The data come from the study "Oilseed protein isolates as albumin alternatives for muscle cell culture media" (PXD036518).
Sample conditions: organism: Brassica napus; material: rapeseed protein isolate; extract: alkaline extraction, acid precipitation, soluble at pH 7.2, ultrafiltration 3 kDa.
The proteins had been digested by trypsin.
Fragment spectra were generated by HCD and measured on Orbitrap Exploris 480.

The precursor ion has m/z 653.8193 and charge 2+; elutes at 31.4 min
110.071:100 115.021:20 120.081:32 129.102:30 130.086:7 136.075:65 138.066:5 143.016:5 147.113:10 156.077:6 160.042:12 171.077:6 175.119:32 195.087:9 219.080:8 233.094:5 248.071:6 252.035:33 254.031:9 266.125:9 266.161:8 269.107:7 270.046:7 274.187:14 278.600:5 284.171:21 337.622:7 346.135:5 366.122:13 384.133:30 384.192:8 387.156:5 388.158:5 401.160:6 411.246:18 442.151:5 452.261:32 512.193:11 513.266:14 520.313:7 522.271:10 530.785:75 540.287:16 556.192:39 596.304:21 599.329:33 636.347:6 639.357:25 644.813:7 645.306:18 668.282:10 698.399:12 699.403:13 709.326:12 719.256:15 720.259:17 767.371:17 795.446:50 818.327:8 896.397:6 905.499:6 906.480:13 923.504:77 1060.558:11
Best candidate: DMHQK[Formyl]VEHVR, probability 90%
Mods: formylation on K5 | Intensity explained: 51% | Bond coverage: 9 of 9 | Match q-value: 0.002 | Order not shown by the fragments: none
Assignments:
110.071	H immonium
923.504	y7
530.785	y8^2
795.446	y6
175.119	y1
384.133	b3
639.357	y5
596.304	y9^2
411.246	y3
645.306	p-NH3^2
540.287	y4
274.187	y2
513.266	int. QK[Formyl]VE
366.122	b3-H2O
906.480	y7-NH3
1060.558	y8
512.193	b4
668.282	b5
266.125	int. HQ
219.080	a2
269.107	int. MH
644.813	p-H2O^2
905.499	y7-H2O
896.397	b7